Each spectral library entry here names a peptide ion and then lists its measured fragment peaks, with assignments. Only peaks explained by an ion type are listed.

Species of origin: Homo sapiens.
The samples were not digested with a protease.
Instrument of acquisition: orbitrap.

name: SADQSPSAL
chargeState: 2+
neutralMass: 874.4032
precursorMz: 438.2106
MZ: [744.310,726.301,673.274,656.260,655.268,489.194,474.254,472.168,471.183,428.175,402.161,387.225,343.162,331.125,315.131,313.112,290.170,274.104,272.157,272.126,256.127,256.097,254.114,244.093,238.118,216.097,203.139,198.087,185.092,159.077,157.097,132.102,131.082,101.071,88.040,86.097,84.045,70.066]
i: [4.0,3.4,1.6,1.8,9.6,18.8,2.0,4.7,8.3,1.5,5.5,11.5,2.5,4.9,1.5,2.0,1.6,7.2,1.3,1.4,5.4,1.2,4.5,9.9,5.7,3.6,24.9,1.5,9.9,25.1,4.0,90.0,22.6,13.3,1.3,100.0,10.1,38.1]
label: ["b8+","b8-H2O+","b7+","b7-NH3+","b7-H2O+","b5+","y5+","b5-NH3+","b5-H2O+","internal DQSP","b4+","y4+","internal SPSA","internal DQS","internal ADQ","internal DQS-H2O","y3+","b3+","y3-H2O+","internal SPS","internal PSA","b3-H2O+","internal SPS-H2O","internal DQ","internal PSA-H2O","internal QS","y2+","internal QS-H2O","internal SP","b2+","internal SP-CO","y1+","a2+","Q immonium","D immonium","L/I immonium","Q-NH3 immonium","P immonium"]
Reliability: almost certain

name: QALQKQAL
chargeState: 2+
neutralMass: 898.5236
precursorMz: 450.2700
MZ: [768.442,751.413,750.434,680.374,587.354,569.343,551.332,459.294,423.236,385.223,313.189,296.161,295.177,203.140,200.103,172.109,132.102,101.070]
i: [15.1,48.5,74.3,44.9,28.6,90.5,47.5,72.9,50.6,21.7,51.3,30.2,22.0,39.5,43.9,53.1,100.0,85.3]
label: ["b7+","b7-NH3+","b7-H2O+","b6-NH3+","y5+","b5+","b5-H2O+","y4+","b4-H2O+","internal QKQ","b3+","b3-NH3+","b3-H2O+","y2+","b2+","a2+","y1+","a1+"]
Reliability: almost certain

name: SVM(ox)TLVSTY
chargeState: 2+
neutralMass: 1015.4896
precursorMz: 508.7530
MZ: [647.343,629.328,548.280,530.265,520.284,461.242,435.195,417.181,370.159,362.176,352.153,344.163,334.141,316.132,283.129,270.146,265.118,249.090,247.112,231.081,215.140,197.128,189.087,187.144,187.108,182.082,171.077,161.092,159.113,136.076,104.053,86.097,74.061,72.081]
i: [1.4,2.7,7.6,20.9,3.2,7.0,8.4,10.6,2.3,9.9,2.3,4.2,16.0,1.2,18.8,1.1,9.6,14.3,13.4,6.3,8.2,1.2,21.9,2.0,12.5,91.5,1.9,9.8,34.8,60.9,4.5,100.0,29.0,45.7]
label: ["b6+","b6-H2O+","b5+","b5-H2O+","a5+","internal VM(ox)TL","b4+","b4-H2O+","y3+","internal M(ox)TL","y3-H2O+","internal M(ox)TL-H2O","b3+","b3-H2O+","y2+","b3-CH4SO+","y2-H2O+","internal M(ox)T","internal VM(ox)","internal M(ox)T-H2O","internal TL","internal TL-H2O","internal ST","internal TL-CO","b2+","y1+","internal ST-H2O","internal ST-CO","a2+","Y immonium","M immonium","L/I immonium","T immonium","V immonium"]
Reliability: almost certain

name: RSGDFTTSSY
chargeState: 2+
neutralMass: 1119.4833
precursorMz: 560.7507
MZ: [939.417,921.406,911.418,852.391,834.371,824.386,765.348,747.340,737.359,664.306,646.290,636.308,563.257,416.190,399.164,356.149,338.134,323.653,320.125,269.114,251.103,182.082,175.071,157.061,147.077,136.076,120.081]
i: [26.4,14.1,30.6,25.2,23.9,16.2,31.7,15.2,19.4,28.3,23.1,8.8,31.9,34.8,2.7,1.9,3.0,2.9,13.4,53.9,10.2,100.0,12.4,3.5,6.1,54.4,9.1]
label: ["b9+","b9-H2O+","a9+","b8+","b8-H2O+","a8+","b7+","b7-H2O+","a7+","b6+","b6-H2O+","a6+","b5+","b4+","b4-NH3+","y3+","y3-H2O+","b6-H2O++","internal GDF","y2+","y2-H2O+","y1+","internal SS","internal SS-H2O","internal SS-CO","Y immonium","F immonium"]
Reliability: almost certain

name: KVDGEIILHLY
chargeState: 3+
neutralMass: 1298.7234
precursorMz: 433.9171
MZ: [1299.730,771.473,658.391,642.346,624.338,614.354,545.309,529.263,511.251,501.268,477.319,432.225,415.181,414.214,401.169,400.219,386.241,372.225,364.235,343.198,329.700,325.188,302.098,295.165,256.130,182.082,136.076,110.072,102.056,101.108]
i: [43.0,1.8,28.6,44.9,8.5,21.3,37.5,64.9,15.1,22.8,19.6,38.8,7.1,1.5,4.7,8.2,1.1,3.4,100.0,8.1,3.9,1.6,13.0,6.2,1.9,8.3,24.1,43.7,15.0,2.5]
label: ["p+","y6+","y5+","b6+","b6-H2O+","a6+","y4+","b5+","b5-H2O+","a5+","internal IILH","y3+","internal DGEI","y3-H2O+","internal VDGE","b4+","y6++","a4+","internal ILH","b3+","y5++","b3-H2O+","internal DGE","y2+","b5-H2O++","y1+","Y immonium","H immonium","E immonium","a1+"]
Reliability: almost certain

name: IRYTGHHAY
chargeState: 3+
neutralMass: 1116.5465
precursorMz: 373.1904
MZ: [1117.560,936.481,865.435,837.450,728.385,710.374,700.389,591.328,584.257,527.239,403.185,390.177,332.147,275.124,270.193,253.166,253.120,209.104,182.083,181.109,136.076,110.072,86.097]
i: [16.9,2.2,4.2,10.8,62.3,1.7,14.7,5.0,1.9,1.3,1.0,8.7,1.3,6.1,9.7,13.7,4.4,8.6,23.6,3.0,98.4,100.0,34.5]
label: ["p+","b8+","b7+","a7+","b6+","b6-H2O+","a6+","b5+","y5+","y4+","internal GHHA","y3+","internal GHH","internal HH","b2+","b2-NH3+","y2+","internal HA","y1+","internal HA-CO","Y immonium","H immonium","L/I immonium"]
Reliability: almost certain